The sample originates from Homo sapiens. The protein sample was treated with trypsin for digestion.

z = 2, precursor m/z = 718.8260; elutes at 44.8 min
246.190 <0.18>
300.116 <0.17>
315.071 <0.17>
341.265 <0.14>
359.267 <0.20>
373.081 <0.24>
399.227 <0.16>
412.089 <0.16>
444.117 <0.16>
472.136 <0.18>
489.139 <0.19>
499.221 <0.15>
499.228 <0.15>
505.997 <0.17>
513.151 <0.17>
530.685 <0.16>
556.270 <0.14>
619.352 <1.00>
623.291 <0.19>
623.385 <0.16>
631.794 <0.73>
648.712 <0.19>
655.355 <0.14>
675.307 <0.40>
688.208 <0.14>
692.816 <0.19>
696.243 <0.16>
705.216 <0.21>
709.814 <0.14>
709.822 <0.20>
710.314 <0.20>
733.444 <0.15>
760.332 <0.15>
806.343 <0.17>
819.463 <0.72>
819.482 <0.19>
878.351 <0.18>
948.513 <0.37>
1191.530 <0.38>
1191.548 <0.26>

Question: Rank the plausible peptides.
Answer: SSAY(ph)ESLMEIVK (99%)

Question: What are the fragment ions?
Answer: y5 at 619.352 | y10(2+) at 631.794 | y7 at 819.463 | y11(2+) at 675.307 | y9 at 1191.530 | y8 at 948.513 | Y(ph)E internal at 373.081 | b6 at 705.216 | precursor-17(2+) at 710.314 | y3 at 359.267 | b4 at 489.139 | AY(ph)E internal at 444.117 | precursor-18(2+) at 709.814

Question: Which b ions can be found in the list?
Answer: b4 and b6.

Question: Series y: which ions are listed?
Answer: y3, y5, y7, y8, y9, y10 and y11.